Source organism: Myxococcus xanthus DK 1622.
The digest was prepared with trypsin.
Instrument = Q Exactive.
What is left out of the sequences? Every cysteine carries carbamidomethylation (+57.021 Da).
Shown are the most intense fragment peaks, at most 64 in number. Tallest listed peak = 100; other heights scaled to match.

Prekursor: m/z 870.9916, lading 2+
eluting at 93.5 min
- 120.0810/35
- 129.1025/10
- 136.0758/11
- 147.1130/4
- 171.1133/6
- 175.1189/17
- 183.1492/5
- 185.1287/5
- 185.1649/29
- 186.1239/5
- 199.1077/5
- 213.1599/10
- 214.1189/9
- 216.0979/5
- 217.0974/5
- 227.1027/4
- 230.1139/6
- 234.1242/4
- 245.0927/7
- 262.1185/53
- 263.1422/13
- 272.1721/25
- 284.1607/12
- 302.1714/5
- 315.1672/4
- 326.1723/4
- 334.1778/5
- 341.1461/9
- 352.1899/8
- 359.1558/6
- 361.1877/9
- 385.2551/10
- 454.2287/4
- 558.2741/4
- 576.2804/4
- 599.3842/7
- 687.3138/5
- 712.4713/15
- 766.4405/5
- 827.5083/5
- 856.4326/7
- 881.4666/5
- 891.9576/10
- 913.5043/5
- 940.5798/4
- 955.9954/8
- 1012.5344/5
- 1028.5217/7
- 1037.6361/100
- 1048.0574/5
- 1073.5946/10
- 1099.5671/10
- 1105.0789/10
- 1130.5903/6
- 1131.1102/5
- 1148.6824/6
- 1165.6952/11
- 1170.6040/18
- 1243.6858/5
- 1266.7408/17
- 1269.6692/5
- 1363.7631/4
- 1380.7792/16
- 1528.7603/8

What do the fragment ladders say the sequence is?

Taking the precursor at m/z 870.9916 with its charge of 2+, we get a neutral mass of 1739.969 Da.

y ions in order from the C-terminus, measured from water plus a proton (19.018):
y1 175.1189: +156.1011 = R
y2 272.1721: +97.0532 = P
y3 385.2551: +113.0830 = L/I
y5 599.3842: +214.1291 = a gap consistent with L/I + T
y6 712.4713: +113.0871 = L/I
y8 940.5798: +228.1085 = a gap consistent with D + L/I, or E + V, or M + P
y9 1037.6361: +97.0563 = P
y10 1165.6952: +128.0591 = Q
y11 1266.7408: +101.0456 = T
y12 1380.7792: +114.0384 = N
Last y ion to MH+: 360.20 = unidentified residues

b ions, from the N-terminus, starting at a proton (1.007):
b2 262.1185: +261.1112 = a gap consistent with F + N
b3 361.1877: +99.0692 = V
b5 576.2804: +215.0927 = a gap consistent with N + T, or Q + S

These steps get as far as [261.1112 Da]VNTQP[228.1085 Da]L[214.1291 Da]LPR, leaving the gaps open. Leu and Ile weigh the same, so both are written L.

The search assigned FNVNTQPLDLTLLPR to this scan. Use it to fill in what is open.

- FN: calculated 261.111, observed 261.1112
- LD: calculated 228.111, observed 228.1085
- TL: calculated 214.132, observed 214.1291
Peptide mass: 1739.957 Da (calculated).

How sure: good, 90%
Annotation: imm(F) (120.0810); y1 (175.1189); internal NV-28 (186.1239); internal NV (214.1189); internal NT (216.0979); internal TQ (230.1139); a2 (234.1242); b2-17 (245.0927); b2 (262.1185); y2 (272.1721); internal VNT (315.1672); internal PLD (326.1723); b3 (361.1877); y3 (385.2551); internal QPLD (454.2287); b5 (576.2804); y5 (599.3842); b6-17 (687.3138); y6 (712.4713); y8 (940.5798); y9 (1037.6361); y10 (1165.6952); y11 (1266.7408); y12-17 (1363.7631); y12 (1380.7792)